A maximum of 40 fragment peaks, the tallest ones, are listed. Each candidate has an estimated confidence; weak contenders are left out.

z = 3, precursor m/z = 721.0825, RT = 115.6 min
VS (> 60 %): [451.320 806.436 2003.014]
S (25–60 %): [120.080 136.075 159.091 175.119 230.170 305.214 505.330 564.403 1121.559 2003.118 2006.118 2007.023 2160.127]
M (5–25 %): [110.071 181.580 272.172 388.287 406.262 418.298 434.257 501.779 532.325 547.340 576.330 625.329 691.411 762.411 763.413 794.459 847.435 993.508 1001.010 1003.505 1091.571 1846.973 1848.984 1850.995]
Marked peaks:
m/z 451.320: y1
m/z 794.459: y5
m/z 434.257: b1
m/z 547.340: b2
m/z 406.262: a1
m/z 305.214: cleaved tag
Candidate: [TMTpro]-ELLLSAIDSVNAASK[TMTpro], carrying a sodium ion in place of a proton (+21.982 Da) at an undetermined site [35%]; else something unlisted [65%]
Precursor neutral mass: 2160.226 Da

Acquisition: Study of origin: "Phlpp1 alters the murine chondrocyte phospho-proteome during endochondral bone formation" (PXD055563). Source species: Mus musculus. Proteins were digested with trypsin. The spectra were recorded on Orbitrap Fusion Lumos.